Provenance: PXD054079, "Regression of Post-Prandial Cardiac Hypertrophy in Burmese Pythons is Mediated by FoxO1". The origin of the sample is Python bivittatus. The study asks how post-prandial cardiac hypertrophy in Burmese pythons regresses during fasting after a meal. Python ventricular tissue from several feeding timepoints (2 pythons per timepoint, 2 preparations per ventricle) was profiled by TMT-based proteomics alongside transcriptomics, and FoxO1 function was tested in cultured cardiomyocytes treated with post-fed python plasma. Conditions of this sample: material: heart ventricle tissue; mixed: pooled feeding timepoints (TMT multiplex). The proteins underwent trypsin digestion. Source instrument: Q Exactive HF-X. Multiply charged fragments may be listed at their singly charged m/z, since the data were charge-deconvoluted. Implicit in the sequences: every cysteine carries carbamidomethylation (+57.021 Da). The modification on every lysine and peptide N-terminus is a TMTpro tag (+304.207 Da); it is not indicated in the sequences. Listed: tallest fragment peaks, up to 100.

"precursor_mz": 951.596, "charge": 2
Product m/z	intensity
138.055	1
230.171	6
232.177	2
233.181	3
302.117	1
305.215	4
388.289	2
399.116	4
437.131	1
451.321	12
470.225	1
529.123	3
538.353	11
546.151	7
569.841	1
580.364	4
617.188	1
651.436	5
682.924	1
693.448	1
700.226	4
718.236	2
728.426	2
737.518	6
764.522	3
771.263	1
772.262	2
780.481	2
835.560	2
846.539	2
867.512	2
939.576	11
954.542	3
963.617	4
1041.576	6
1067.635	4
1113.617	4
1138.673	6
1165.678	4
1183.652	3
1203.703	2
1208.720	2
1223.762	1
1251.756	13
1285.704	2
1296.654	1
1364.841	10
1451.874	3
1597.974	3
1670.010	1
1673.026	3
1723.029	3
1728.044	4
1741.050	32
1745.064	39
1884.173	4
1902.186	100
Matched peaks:
451.321 y1+
538.353 y2+
651.436 y3+
764.522 y4+
835.560 y5+
963.617 y6+
1165.678 y8+
737.518 b1+
939.576 b3+
1067.635 b4+
1138.673 b5+
569.841 b5++
1251.756 b6+
1364.841 b7+
682.924 b7++
1451.874 b8+
1223.762 a6+
1902.186 prec+
305.215 cleaved tag
First choice: KSDQALISK (confidence 0.99)
Modified residues: only the fixed ones | Elemental formula: C66[13C]21H151N15[15N]6O24 | Explained intensity: 55% | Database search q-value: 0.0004 | Protein: Protein ADP-ribosylarginine hydrolase-like protein 1 isoform X1 (ADPRHL1, A0A9F5MPV3) | Position in protein: 945-953 | Measured neutral mass: 1901.177 Da | Order taken from the database: S2-D3